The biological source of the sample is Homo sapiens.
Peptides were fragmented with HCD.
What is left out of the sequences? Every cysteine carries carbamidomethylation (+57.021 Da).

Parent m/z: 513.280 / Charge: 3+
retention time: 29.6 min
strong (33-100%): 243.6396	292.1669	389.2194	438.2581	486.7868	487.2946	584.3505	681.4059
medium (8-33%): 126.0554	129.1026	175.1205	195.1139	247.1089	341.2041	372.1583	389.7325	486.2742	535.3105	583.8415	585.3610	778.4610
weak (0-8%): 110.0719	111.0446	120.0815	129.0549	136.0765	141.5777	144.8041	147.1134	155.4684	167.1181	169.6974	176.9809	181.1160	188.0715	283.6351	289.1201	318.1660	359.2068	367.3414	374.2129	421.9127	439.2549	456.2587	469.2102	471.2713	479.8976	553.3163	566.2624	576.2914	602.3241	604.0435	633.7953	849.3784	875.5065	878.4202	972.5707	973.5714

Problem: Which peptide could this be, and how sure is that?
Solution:
1) (-17.03)-QYPPPPPPPPPSRK [0.99]

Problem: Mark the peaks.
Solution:
  147.1134 y1
  487.2946 y4
  584.3505 y5
  681.4059 y6
  341.2041 y6^2+
  778.4610 y7
  389.7325 y7^2+
  875.5065 y8
  438.2581 y8^2+
  972.5707 y9
  486.7868 y9^2+
  535.3105 y10^2+
  583.8415 y11^2+
  421.9127 y12^3+
  372.1583 b3
  469.2102 b4
  566.2624 b5
  129.1026 y1-H2O
  247.1089 a2
  167.1181 int. PP-CO
  195.1139 int. PP
  292.1669 int. PPP
  389.2194 int. PPPP
  486.2742 int. PPPPP
  136.0765 imm(Y)
  973.5714 y9 isotope